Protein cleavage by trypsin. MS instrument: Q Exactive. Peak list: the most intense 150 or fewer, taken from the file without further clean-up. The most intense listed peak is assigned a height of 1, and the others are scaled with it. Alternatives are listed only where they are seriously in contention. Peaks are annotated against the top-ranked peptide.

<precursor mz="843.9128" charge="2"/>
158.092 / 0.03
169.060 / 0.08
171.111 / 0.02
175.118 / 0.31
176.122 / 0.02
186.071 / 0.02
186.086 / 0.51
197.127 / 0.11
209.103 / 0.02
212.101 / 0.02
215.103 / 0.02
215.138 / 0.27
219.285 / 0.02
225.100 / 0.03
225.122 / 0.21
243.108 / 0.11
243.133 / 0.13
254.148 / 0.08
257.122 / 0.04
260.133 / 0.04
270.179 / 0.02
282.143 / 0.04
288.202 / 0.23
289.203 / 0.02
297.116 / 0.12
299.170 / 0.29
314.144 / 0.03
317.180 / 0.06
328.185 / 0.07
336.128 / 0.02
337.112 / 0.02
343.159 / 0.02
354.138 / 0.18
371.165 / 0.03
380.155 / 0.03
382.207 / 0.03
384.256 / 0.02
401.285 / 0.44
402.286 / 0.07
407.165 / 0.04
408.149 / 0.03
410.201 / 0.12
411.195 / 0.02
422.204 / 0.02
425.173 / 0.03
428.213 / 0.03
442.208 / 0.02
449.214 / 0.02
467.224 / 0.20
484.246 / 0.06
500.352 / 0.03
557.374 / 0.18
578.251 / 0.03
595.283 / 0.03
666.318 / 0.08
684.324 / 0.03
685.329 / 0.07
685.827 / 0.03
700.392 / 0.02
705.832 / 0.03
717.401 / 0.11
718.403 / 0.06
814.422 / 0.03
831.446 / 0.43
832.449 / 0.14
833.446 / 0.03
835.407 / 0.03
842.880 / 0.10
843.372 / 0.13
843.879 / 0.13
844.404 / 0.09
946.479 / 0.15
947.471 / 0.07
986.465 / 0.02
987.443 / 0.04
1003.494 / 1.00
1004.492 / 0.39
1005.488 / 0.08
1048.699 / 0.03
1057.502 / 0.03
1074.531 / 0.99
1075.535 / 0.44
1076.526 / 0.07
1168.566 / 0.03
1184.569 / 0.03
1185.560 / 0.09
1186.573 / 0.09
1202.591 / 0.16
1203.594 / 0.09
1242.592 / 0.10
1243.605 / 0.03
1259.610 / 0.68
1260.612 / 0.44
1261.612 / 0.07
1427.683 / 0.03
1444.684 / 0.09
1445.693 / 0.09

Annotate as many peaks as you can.
175.118 is y1 +R, 288.202 is y2 +L, 401.285 is y3 +L, 500.352 is y4 +V, 557.374 is y5 +G, 717.401 is y6 +C[Carbamidomethyl], 831.446 is y7 +N, 946.479 is y8 +D, 1003.494 is y9 +G, 1074.531 is y10 +A, 1202.591 is y11 +Q, 1259.610 is y12 +G, 1444.684 is y14 +GQ, 243.133 is b2 +EL, 428.213 is b4 +GQ, 684.324 is b7 +GQA, 158.092 is y1-NH3, 384.256 is y3-NH3, 814.422 is y7-NH3, 986.465 is y9-NH3, 1057.502 is y10-NH3, 1184.569 is y11-H2O, 1185.560 is y11-NH3, 1242.592 is y12-NH3, 685.329 is y13-H2O²⁺, 225.122 is b2-H2O, 282.143 is b3-H2O, 410.201 is b4-H2O, 467.224 is b5-H2O, 595.283 is b6-H2O, 666.318 is b7-H2O, 215.138 is a2, 171.111 is int. LG, 186.086 is int. GQ, 243.108 is int. GQG, 257.122 is int. GQA, 270.179 is int. GVL, 299.170 is int. LGQ, 314.144 is int. QGQ, 371.165 is int. GQGQ, 176.122 is y1 13C, 289.203 is y2 13C, 402.286 is y3 13C, 685.827 is y13-H2O²⁺ 13C, 718.403 is y6 13C, 832.449 is y7 13C, 833.446 is y7 13C2, 1004.492 is y9 13C, 1005.488 is y9 13C2, 1075.535 is y10 13C, 1203.594 is y11 13C, 1243.605 is y12-NH3 13C, 1260.612 is y12 13C, 1261.612 is y12 13C2, 1445.693 is y14 13C

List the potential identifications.
ELGQGQAGDNC[Carbamidomethyl]GVLLR
Chance of being right: 0.99
Competing matches: none

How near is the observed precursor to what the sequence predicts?
The mass error is -2.6 ppm, as the calculated m/z is 843.9150.

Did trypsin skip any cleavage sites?
It has none.